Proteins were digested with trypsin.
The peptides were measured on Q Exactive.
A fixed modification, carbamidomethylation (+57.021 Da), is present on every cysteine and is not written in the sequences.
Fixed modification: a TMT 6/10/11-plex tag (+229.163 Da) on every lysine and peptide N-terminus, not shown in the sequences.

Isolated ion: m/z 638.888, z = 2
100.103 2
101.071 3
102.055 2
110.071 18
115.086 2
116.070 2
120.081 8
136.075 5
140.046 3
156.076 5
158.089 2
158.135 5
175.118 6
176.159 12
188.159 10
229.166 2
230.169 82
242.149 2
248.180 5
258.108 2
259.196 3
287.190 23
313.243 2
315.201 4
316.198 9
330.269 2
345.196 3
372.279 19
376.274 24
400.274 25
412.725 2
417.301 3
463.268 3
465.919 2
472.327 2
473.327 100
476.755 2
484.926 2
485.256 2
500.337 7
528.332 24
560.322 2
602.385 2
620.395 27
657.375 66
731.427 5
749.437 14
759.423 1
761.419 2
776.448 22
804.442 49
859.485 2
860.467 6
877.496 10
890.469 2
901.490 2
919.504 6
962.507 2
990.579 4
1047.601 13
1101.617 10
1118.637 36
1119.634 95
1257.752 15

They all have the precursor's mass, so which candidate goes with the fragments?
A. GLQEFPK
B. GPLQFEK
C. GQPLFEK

A. Matched fragment ions of the b and y series: 12 for A, 4 for B and 4 for C.

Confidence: confident, 99%
Annotation: 101.071 [imm(Q)], 102.055 [imm(E)], 120.081 [imm(F)], 230.169 [whole tag], 242.149 [int. LQ], 258.108 [int. QE], 259.196 [a1], 287.190 [b1], 372.279 [a2], 376.274 [y1], 400.274 [b2], 473.327 [y2], 500.337 [a3], 528.332 [b3], 602.385 [y3-H2O], 620.395 [y3], 657.375 [b4], 731.427 [y4-H2O], 749.437 [y4], 776.448 [a5], 804.442 [b5], 859.485 [y5-H2O], 860.467 [y5-NH3], 877.496 [y5], 901.490 [b6], 990.579 [y6]